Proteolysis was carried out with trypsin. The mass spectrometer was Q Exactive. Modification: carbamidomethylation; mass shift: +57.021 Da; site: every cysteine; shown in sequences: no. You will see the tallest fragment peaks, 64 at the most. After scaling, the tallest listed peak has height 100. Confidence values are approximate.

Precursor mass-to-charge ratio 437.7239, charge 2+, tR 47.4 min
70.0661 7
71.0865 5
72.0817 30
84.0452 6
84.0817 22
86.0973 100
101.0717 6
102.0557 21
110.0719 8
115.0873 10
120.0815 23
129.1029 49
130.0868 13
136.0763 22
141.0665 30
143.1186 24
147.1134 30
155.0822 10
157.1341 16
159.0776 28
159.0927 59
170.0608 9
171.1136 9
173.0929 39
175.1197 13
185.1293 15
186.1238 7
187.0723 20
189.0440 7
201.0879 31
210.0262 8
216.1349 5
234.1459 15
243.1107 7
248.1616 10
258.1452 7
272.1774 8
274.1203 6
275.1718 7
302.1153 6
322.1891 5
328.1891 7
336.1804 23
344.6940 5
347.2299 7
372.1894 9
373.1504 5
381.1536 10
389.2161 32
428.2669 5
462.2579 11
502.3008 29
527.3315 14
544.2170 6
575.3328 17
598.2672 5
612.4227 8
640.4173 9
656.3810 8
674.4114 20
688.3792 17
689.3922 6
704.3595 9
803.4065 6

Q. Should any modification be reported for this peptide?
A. Negative.

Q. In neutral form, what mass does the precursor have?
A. By the relation M = (m/z − 1.00728) × 2, M is 873.433 Da.

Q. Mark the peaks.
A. L/I immonium at 86.0973, W immonium at 159.0927, y1-H2O at 129.1029, y3 at 389.2161, y1 at 147.1134, y4 at 502.3008, a2 at 159.0776, y5-NH3²⁺ at 336.1804, K-NH3 immonium at 84.0817, b2 at 187.0723, y5 at 688.3792, y1-NH3 at 130.0868, y3-NH3 at 372.1894, y2 at 275.1718, y2-NH3 at 258.1452, Q-NH3 immonium at 84.0452, y6 at 803.4065, Q immonium at 101.0717, y5²⁺ at 344.6940, b3 at 373.1504

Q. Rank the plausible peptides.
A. ADWINQK
Chance of being right: 0.99

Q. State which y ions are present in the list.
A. y1, y2, y3, y4, y5 and y6.

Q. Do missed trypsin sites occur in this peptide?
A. There are none.